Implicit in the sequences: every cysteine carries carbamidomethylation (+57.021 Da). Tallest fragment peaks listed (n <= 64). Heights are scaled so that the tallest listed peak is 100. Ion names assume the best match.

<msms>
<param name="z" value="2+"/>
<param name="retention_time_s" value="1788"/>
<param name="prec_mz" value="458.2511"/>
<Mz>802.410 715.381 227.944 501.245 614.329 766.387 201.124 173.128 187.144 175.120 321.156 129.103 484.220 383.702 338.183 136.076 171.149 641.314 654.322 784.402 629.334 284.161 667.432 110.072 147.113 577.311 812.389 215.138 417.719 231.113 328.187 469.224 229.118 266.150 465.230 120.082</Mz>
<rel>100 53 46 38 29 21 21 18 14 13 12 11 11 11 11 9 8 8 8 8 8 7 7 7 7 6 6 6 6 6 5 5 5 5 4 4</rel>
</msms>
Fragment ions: 136.076: Y immonium; 173.128: a2; 175.120: y1; 187.144: internal TL-CO; 201.124: b2; 215.138: internal TL; 284.161: b3-H2O; 321.156: y2-NH3; 338.183: y2; 484.220: y3-NH3; 501.245: y3; 614.329: y4; 715.381: y5; 784.402: y6-H2O; 802.410: y6
Best match: ISTLYYR
Estimated probability: 0.99
PTMs: none | Molecular formula: C43H66N10O12 | Monoisotopic mass: 914.4862 Da | Precursor mass error: +1.6 ppm | Matched intensity: 64% | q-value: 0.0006

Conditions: The study's record names Mus musculus and Heterocephalus glaber. Enzyme: trypsin. How were the spectra acquired? On Orbitrap Exploris 480, using HCD.